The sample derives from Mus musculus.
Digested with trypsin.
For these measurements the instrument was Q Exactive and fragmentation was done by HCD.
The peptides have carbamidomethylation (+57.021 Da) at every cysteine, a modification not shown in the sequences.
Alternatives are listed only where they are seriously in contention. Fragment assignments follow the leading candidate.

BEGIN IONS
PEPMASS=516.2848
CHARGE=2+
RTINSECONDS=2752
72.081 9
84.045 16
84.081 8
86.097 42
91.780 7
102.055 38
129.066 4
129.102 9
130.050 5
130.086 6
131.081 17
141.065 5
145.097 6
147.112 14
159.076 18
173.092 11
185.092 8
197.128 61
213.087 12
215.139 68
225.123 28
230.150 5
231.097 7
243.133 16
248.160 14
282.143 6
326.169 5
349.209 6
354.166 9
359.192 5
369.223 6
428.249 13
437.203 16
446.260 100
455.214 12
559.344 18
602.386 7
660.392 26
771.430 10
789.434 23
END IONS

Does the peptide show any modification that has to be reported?
No.

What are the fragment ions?
ion	m/z
y1+ +K	147.112
y2+ +T	248.160
y3+ +T	349.209
y4+ +P	446.260
y5+ +L	559.344
y6+ +T	660.392
y7+ +E	789.434
b2+ +EL	243.133
y1-H2O+	129.102
y1-NH3+	130.086
y2-H2O+	230.150
y4-H2O+	428.249
y7-H2O+	771.430
b2-H2O+	225.123
b3-H2O+	354.166
b4-H2O+	455.214
a1+	102.055
a2+	215.139
int. ET-H2O	213.087
int. ET	231.097
E-H2O immonium	84.045
K-NH3 immonium	84.081
L/I immonium	86.097

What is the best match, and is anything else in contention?
ELETLPTTK (99%)